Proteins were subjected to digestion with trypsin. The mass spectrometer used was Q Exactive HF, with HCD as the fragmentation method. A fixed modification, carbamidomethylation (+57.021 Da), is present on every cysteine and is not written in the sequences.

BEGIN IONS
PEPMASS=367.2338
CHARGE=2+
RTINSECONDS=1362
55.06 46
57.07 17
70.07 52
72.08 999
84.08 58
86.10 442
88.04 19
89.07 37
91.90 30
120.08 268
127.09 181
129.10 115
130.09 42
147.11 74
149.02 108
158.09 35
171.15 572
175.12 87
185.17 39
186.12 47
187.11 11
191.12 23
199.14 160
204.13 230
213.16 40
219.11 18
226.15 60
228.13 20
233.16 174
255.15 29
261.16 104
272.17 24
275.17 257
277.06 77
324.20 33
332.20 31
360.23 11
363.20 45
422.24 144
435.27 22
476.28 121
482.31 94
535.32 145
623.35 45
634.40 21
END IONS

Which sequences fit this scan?
* VVIFAGK | confident, 99%

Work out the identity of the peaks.
147.11 -> y1, 204.13 -> y2, 275.17 -> y3, 422.24 -> y4, 535.32 -> y5, 634.40 -> y6, 199.14 -> b2, 129.10 -> y1-H2O, 130.09 -> y1-NH3, 186.12 -> y2-H2O, 187.11 -> y2-NH3, 171.15 -> a2, 185.17 -> int VI-CO, 191.12 -> int FA-CO, 213.16 -> int VI, 219.11 -> int FA, 233.16 -> int IF-CO, 261.16 -> int IF, 332.20 -> int IFA, 360.23 -> int VIF, 72.08 -> immonium V, 84.08 -> immonium K-NH3, 86.10 -> immonium L/I, 120.08 -> immonium F

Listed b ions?
b2.

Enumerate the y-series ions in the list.
y1, y2, y3, y4, y5 and y6.

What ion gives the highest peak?
The peak at m/z 72.08 is the ion immonium V, which here means the immonium ion of valine.

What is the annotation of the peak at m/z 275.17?
At m/z 275.17 the ion is y3, which denotes the last 3 residues (AGK), charge 1+.